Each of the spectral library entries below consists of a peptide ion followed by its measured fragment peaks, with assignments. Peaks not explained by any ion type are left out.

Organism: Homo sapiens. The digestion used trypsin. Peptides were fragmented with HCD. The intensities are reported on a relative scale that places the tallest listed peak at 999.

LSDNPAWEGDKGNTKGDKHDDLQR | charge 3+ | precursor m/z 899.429
298.140 155 b3-H2O
317.108 134 internal SDN
416.263 594 y3
430.195 196 b4
456.232 136 y7++
484.220 171 internal PAWE
531.292 603 y4
542.267 163 y9++
581.256 171 b6-NH3
646.315 244 y5
742.368 152 y13++
783.373 585 y6
806.420 470 y14++
806.920 620 y14++ 13C
883.921 237 y16-NH3++
892.435 496 y16++
893.754 250 precursor-NH3+++
911.471 655 y7
948.462 288 b18-H2O++
956.958 731 y17++
1041.487 270 y18-NH3++
1050.000 709 y18++
1083.517 999 y9
1085.510 821 y19++
1125.035 213 y20-H2O++
1134.028 933 y20++
1483.741 253 y13
ID confidence: very high, 99%

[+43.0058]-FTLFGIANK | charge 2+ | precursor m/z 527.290
84.081 69 imm. K-NH3
86.097 502 imm. L/I
120.081 999 imm. F
129.102 387 y1-H2O
147.113 199 y1
163.087 578 a1
191.081 491 b1
244.130 55 y2-NH3
261.156 454 y2
274.118 332 b2-H2O
292.129 376 b2
318.181 162 internal LFG
332.192 368 y3
387.201 60 b3-H2O
502.297 263 y5
649.363 335 y6
ID confidence: very high, 99%